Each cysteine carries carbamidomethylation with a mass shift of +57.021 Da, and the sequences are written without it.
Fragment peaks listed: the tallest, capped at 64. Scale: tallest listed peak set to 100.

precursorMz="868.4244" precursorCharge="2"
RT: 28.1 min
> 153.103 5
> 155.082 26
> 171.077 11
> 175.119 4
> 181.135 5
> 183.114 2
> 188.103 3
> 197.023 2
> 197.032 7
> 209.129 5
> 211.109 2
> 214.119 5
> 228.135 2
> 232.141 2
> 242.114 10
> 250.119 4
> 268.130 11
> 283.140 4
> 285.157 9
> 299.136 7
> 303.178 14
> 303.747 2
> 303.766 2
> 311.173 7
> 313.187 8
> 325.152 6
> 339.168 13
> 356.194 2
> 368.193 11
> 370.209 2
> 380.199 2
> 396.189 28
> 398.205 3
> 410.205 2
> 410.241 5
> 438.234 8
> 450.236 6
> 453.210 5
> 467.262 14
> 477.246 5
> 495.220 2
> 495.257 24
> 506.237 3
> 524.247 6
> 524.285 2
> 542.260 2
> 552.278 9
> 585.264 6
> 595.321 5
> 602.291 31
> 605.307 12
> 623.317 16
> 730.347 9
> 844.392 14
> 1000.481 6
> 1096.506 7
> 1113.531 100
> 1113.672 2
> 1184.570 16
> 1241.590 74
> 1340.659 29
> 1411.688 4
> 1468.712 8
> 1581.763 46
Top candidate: GPP(ox)GAVGAP(ox)GVNGAP(ox)GEAGR - favoured, 75% / anything else - outside chance, 25%
What each peak is: b2 = 155.08 | internal P(ox)G = 171.08 | y1 = 175.12 | internal PP(ox)-28 = 183.11 | internal PP(ox) = 211.11 | internal VN = 214.12 | internal GAV = 228.14 | y2 = 232.14 | internal P(ox)GA = 242.11 | b3-18 = 250.12 | b3 = 268.13 | internal GAVG = 285.16 | internal GAP(ox)G = 299.14 | y3 = 303.18 | b4 = 325.15 | internal PP(ox)GA = 339.17 | a5 = 368.19 | b5 = 396.19 | internal P(ox)GAVG = 398.21 | internal PP(ox)GAV = 438.23 | a6 = 467.26 | b6-18 = 477.25 | b6 = 495.26 | a7 = 524.29 | b7 = 552.28 | y6-17 = 585.26 | a8 = 595.32 | y6 = 602.29 | b8-18 = 605.31 | b8 = 623.32 | y8 = 730.35 | y9 = 844.39 | y11 = 1000.48 | y12-17 = 1096.51 | y12 = 1113.53 | y13 = 1184.57 | y14 = 1241.59 | y15 = 1340.66 | y16 = 1411.69 | y17 = 1468.71 | y18 = 1581.76

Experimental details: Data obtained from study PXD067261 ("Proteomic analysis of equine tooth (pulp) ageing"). Source organism: Equus caballus. The sample: material: dental pulp of cheek tooth; extract: guanidine hydrochloride extract. Digestion protease: trypsin. The instrument was Q Exactive HF.